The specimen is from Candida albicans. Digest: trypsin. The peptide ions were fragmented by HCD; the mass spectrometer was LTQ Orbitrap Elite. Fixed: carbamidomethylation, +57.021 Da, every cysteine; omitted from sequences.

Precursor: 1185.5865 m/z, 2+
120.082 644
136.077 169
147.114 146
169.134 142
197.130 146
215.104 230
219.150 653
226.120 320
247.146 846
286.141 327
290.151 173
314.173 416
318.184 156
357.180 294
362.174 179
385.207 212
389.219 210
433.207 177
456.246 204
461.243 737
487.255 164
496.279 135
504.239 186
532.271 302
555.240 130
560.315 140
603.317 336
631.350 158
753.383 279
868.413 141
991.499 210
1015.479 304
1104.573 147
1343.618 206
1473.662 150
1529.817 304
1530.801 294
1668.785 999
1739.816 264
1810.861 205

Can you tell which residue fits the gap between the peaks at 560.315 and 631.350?
The interval measures 71.035 and matches alanine (A), residue mass 71.037.

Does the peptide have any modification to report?
No, none to report.

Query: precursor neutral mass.
The value is 2369.158 Da, the product of (m/z − 1.00728) and 2.

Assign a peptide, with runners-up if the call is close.
FVVDVAAPVENDVFDQESYVK
Reliability: very high

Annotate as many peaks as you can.
immonium F	120.082
immonium Y	136.077
y1	147.114
internal PV-CO	169.134
internal PV	197.130
internal VD	215.104
a2	219.150
b2	247.146
internal DVA	286.141
internal VVD	314.173
internal DVF	362.174
internal VDVA	385.207
b4	461.243
y4	496.279
b5	560.315
b6	631.350
y6	753.383
y7	868.413
y8	1015.479
y11	1343.618
y14	1668.785
y15	1739.816
y16	1810.861
Probable second peptide in the scan: AIGDCGFEHPSEVQQVCIPQSILGTDVLCQAK, 3+, precursor 1186.24. Ions: b4 357.180, y9 991.499, y10 1104.573, y14 1529.817